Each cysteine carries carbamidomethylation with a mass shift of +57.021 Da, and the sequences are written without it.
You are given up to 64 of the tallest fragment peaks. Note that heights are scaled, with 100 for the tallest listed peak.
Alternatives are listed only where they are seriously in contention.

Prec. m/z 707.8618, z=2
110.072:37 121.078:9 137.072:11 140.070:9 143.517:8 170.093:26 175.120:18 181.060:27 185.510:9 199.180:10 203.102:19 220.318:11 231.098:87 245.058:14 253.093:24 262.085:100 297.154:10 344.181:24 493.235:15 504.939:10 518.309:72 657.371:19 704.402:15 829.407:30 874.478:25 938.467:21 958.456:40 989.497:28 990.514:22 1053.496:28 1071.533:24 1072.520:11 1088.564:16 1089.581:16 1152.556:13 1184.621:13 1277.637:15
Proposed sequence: TEILEGDGGPGTLR
Match confidence: strong, 90%
Modified residues: none; Precursor mass error: -0.7 ppm; Bond coverage: 6 of 13; Species: Physcomitrium patens; Precursor neutral mass: 1413.709 Da; Stretches of unproven order: T1-E2, G6-D7, G8-L13
Peak assignments: 175.120 -> y(1), 203.102 -> a(2), 231.098 -> b(2), 344.181 -> b(3), 657.371 -> y(7), 829.407 -> y(9), 958.456 -> y(10), 1071.533 -> y(11), 1184.621 -> y(12)

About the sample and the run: The biological material was derived from Physcomitrium patens. Conditions of this sample: material: protonema; treatment: low light; mixed genotypes: wild type background (plastid roGFP2 sensor line) and gr1 knockout. Proteins were subjected to digestion with trypsin. The spectra come from Q Exactive, and fragmentation was by HCD.